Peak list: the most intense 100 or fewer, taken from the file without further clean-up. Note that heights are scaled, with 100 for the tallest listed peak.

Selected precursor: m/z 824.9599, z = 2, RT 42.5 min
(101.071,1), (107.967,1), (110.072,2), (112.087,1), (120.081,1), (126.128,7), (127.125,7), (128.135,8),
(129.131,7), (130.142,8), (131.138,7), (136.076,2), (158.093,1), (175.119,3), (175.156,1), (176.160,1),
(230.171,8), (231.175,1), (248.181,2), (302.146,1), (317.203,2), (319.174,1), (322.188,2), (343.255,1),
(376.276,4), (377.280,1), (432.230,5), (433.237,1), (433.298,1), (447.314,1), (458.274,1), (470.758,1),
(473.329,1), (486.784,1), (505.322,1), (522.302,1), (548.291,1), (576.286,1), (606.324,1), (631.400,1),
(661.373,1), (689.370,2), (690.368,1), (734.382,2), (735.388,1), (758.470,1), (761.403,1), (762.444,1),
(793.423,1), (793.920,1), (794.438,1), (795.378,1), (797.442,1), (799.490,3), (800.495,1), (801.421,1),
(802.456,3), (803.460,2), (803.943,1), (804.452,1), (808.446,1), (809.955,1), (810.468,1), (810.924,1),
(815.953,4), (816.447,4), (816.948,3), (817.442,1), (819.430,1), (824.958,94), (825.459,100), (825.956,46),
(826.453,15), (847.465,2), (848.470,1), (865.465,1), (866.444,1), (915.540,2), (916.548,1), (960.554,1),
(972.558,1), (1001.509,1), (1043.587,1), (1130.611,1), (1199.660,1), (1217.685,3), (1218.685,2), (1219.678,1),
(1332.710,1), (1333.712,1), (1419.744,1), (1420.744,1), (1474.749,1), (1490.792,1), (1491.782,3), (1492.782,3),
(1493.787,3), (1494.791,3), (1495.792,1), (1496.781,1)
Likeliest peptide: [+229.1629]-SDGSLLLGASSLSGR (confidence 0.99)
Chemical formula: C66[13C]4H122N19[15N]O25
Bonds covered: 11 of 14
Protein: Methylosome protein WDR77 (Wdr77, Q4QR85)
Organism: Rattus norvegicus
Residues whose order the peaks leave open: G3-S4, S11-L12, S13-G14
Peak annotations: 175.12 is y1, 319.17 is y3, 606.32 is y6, 734.38 is y8, 847.47 is y9, 960.55 is y10, 1217.69 is y13, 1332.71 is y14, 317.20 is b1, 432.23 is b2, 576.29 is b4, 689.37 is b5, 802.46 is b6, 915.54 is b7, 972.56 is b8, 1043.59 is b9, 1130.61 is b10, 158.09 is y1-NH3, 302.15 is y3-NH3, 1199.66 is b11-H2O, 548.29 is a4, 661.37 is a5, 815.95 is p-H2O++, 816.45 is p-NH3++, 824.96 is p++, 112.09 is R-NH3 immonium, 230.17 is cleaved tag, 126.13 is reporter ion, 127.13 is reporter ion, 128.14 is reporter ion, 129.13 is reporter ion, 130.14 is reporter ion, 131.14 is reporter ion, 231.18 is cleaved tag iso1, 433.24 is b2 iso1, 690.37 is b5 iso1, 735.39 is y8 iso1, 803.46 is b6 iso1, 816.95 is p-NH3++ iso1, 825.46 is p++ iso1, 825.96 is p++ iso2, 826.45 is p++ iso3, 848.47 is y9 iso1, 916.55 is b7 iso1, 1218.69 is y13 iso1, 1219.68 is y13 iso2, 1333.71 is y14 iso1

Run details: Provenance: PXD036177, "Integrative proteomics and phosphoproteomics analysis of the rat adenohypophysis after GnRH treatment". Sample species: Rattus norvegicus. Experimental condition: material: adenohypophysis; multiplexed conditions: negative control and GnRH (gonadorelin) treated. The proteins had been digested by trypsin. For these measurements the instrument was Q Exactive HF and fragmentation was done by HCD.